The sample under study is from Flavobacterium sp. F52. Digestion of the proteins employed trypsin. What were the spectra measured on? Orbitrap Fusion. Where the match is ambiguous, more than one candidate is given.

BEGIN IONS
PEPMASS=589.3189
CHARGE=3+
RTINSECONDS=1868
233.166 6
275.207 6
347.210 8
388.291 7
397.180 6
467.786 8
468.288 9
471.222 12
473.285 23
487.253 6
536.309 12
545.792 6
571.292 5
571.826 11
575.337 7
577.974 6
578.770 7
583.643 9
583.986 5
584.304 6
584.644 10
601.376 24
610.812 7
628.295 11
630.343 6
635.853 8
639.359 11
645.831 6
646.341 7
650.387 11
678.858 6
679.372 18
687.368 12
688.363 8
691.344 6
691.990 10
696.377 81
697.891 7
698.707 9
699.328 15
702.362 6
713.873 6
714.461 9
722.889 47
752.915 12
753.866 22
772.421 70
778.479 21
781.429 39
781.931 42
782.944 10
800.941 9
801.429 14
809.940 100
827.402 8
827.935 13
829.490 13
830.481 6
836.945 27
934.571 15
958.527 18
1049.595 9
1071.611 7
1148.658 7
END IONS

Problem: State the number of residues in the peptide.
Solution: Peptide length = 16 residues.

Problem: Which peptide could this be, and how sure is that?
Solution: FGGINEVDGVKFDLKK
Match probability: 0.99

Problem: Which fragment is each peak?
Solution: 275.207 is y2, 388.291 is y3, 650.387 is y5, 778.479 is y6, 934.571 is y8, 467.786 is y8^2+, 1049.595 is y9, 1148.658 is y10, 639.359 is y11^2+, 696.377 is y12^2+, 752.915 is y13^2+, 781.429 is y14^2+, 809.940 is y15^2+, 630.343 is y11-H2O^2+, 687.368 is y12-H2O^2+, 772.421 is y14-H2O^2+, 800.941 is y15-H2O^2+, 583.643 is precursor-NH3^3+, 781.931 is y14^2+ M+1

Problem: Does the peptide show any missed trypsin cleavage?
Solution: Yes; the enzyme missed 2, after K11 and K15.

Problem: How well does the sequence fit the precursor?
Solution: The error is -3.5 ppm, given a calculated m/z of 589.3210.

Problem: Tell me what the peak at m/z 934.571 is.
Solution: The peak at m/z 934.571 is y8: the last 8 residues (GVKFDLKK), charge 1+.

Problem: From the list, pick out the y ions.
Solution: y2, y3, y5, y6, y8, y9, y10, y11, y12, y13, y14 and y15.